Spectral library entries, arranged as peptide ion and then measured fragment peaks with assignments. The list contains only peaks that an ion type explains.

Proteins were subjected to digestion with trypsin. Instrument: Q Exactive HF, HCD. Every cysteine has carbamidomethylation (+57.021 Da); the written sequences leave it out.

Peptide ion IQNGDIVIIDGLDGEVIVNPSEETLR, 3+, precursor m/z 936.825
175.119=15 (y1)
185.165=12 (internal IV-28)
213.160=16 (internal IV)
225.123=9 (b2-17)
242.150=18 (b2)
286.140=20 (internal GDI)
287.099=9 (internal NGD)
302.100=10 (internal DGE)
401.169=18 (internal DGLD)
416.216=14 (y7^2)
511.214=11 (b5-17)
528.243=13 (b5)
624.303=10 (b6-17)
641.324=12 (b6)
723.373=21 (b7-17)
734.359=12 (y6)
740.396=28 (b7)
813.404=15 (y7-18)
814.387=12 (y7-17)
831.419=100 (y7)
836.451=14 (b8-17)
853.474=20 (b8)
928.448=12 (y8-17)
945.466=97 (y8)
1044.538=79 (y9)
1138.618=10 (b11)
1157.622=63 (y10)
1256.688=24 (y11)
ID confidence: 99%